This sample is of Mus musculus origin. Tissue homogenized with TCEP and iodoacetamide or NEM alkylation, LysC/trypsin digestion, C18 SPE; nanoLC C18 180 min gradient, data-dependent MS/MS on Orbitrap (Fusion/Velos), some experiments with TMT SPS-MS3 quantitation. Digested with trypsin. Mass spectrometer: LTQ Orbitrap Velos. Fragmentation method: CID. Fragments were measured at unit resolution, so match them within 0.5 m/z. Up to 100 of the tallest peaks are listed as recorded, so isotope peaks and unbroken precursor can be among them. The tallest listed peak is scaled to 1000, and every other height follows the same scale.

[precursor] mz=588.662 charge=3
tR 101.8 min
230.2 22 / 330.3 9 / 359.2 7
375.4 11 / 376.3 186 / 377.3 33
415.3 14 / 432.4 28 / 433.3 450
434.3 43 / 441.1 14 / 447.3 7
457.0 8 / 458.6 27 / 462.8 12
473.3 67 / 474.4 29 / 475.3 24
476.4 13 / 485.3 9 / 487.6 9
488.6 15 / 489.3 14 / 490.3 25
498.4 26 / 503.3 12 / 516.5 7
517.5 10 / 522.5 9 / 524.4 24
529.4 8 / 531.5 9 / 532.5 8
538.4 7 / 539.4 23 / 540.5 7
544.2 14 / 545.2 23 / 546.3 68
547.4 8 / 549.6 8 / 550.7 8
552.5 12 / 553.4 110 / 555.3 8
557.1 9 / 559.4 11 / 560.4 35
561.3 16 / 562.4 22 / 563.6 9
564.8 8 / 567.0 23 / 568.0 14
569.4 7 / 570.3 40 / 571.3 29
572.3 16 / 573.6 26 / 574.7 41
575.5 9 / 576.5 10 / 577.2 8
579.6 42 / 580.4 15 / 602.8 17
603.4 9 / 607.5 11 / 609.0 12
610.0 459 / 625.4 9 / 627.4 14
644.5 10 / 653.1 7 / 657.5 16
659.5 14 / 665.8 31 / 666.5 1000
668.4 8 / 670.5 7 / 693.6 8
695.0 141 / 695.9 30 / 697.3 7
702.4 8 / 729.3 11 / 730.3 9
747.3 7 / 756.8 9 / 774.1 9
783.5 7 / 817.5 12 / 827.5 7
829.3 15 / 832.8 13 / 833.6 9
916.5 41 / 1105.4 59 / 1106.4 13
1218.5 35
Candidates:
1. [+229.1629]-C[+125.0477]LEEFELLGK[+229.1629]: firm, 99%
Chemical formula: C75[13C]8H132N14[15N]2O23S
Monoisotopic mass: 1762.9581 Da
Protein: Eukaryotic translation initiation factor 3 subunit C (Eif3c, Q8R1B4)
Protein positions: 79-88
Species: Mus musculus
Residues whose order the peaks leave open: C1-E6
Assignments: 376.3 (y1 +K[+229.1629]) | 433.3 (y2 +G) | 546.3 (y3 +L) | 1105.4 (b6) | 553.4 (b6²⁺) | 1218.5 (b7 +L) | 610.0 (b7²⁺) | 666.5 (b8²⁺ +L) | 695.0 (b9²⁺ +G) | 377.3 (y1+i) | 434.3 (y2+i) | 547.4 (y3+i) | 1106.4 (b6+i)